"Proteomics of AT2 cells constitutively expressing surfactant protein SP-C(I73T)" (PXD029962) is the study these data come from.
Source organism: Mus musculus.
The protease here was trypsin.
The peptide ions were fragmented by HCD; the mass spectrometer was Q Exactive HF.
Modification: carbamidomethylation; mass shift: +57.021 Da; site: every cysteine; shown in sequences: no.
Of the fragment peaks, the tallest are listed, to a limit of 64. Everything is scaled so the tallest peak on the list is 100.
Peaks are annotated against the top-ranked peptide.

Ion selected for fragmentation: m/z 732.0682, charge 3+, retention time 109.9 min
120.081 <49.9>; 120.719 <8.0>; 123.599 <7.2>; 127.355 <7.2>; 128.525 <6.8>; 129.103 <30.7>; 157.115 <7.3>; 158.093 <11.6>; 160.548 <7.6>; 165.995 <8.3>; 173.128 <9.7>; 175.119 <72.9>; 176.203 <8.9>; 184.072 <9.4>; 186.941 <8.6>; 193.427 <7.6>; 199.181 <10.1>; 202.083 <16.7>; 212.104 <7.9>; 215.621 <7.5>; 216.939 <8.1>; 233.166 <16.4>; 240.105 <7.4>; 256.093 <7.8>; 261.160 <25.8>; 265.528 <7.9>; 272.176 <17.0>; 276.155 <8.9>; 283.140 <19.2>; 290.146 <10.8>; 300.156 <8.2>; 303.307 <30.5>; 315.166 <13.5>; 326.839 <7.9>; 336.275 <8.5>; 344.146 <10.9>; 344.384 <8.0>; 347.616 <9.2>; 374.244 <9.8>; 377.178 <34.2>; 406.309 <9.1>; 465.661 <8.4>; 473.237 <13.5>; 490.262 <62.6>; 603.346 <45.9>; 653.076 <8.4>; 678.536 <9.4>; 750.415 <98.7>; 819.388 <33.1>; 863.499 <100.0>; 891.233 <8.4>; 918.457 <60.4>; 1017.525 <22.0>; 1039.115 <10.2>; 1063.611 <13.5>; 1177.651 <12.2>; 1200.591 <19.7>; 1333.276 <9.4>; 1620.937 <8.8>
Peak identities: 863.50 y7 | 750.42 y6 | 175.12 y1 | 490.26 y4 | 918.46 b8 | 120.08 imm. F | 603.35 y5 | 377.18 y3 | 819.39 b7 | 261.16 int. LF | 1017.53 b9 | 1200.59 b11-18 | 202.08 int. NS | 233.17 int. LF-28 | 315.17 int. NSI | 1063.61 y9 | 473.24 y4-17 | 1177.65 y10 | 158.09 y1-17 | 344.15 int. VED | 290.15 y2 | 374.24 int. ILF | 184.07 int. NS-18 | 300.16 int. AEV
Best match: KFAEVEDVVNSILFLLSDR
Estimated probability: 99%
Formula: C100H160N24O31 | Calculated monoisotopic mass: 2193.1681 Da | Matched intensity: 68% | From protein: Carbonyl reductase [NADPH] 2 (Cbr2, P08074) | Measured neutral mass: 2193.183 Da | Residues whose order the peaks leave open: K1-D7, S11-I12